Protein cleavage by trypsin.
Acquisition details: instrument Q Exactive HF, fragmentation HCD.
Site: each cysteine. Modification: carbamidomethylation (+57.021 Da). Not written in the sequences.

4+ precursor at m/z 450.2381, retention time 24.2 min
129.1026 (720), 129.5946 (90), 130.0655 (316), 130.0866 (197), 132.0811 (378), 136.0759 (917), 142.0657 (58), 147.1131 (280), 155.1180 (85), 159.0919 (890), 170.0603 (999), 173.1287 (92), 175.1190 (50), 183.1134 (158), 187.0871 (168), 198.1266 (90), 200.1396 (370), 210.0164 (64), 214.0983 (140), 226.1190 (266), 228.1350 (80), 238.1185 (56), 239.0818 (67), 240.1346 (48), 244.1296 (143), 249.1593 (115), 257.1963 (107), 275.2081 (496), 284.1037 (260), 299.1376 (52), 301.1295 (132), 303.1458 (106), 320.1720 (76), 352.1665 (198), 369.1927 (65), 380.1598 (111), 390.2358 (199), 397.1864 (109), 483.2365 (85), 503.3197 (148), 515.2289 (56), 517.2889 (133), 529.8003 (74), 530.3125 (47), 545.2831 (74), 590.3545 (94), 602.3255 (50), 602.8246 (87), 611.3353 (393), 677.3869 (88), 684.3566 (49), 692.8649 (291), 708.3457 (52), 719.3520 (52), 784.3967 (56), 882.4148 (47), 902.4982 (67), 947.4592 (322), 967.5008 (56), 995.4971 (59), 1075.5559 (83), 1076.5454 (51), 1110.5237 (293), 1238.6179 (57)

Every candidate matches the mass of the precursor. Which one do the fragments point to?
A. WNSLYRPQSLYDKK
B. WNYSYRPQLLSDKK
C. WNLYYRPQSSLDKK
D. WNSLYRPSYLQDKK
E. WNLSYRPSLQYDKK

C, i.e. WNLYYRPQSSLDKK.

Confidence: 99%
Peak labels: 129.1026 y1-H2O, 129.5946 y2-NH3^2, 130.0866 y1-NH3, 136.0759 immonium Y, 147.1131 y1, 159.0919 immonium W, 200.1396 internal NL-CO, 226.1190 internal PQ, 228.1350 internal NL, 244.1296 internal DK, 257.1963 y2-H2O, 275.2081 y2, 284.1037 b2-NH3, 301.1295 b2, 320.1720 internal YR, 390.2358 y3, 397.1864 b3-NH3, 483.2365 internal YYR, 503.3197 y4, 529.8003 y9^2, 545.2831 internal YRPQ, 590.3545 y5, 602.3255 y10-H2O^2, 602.8246 y10-NH3^2, 611.3353 y10^2, 677.3869 y6, 684.3566 y11-NH3^2, 692.8649 y11^2, 902.4982 y8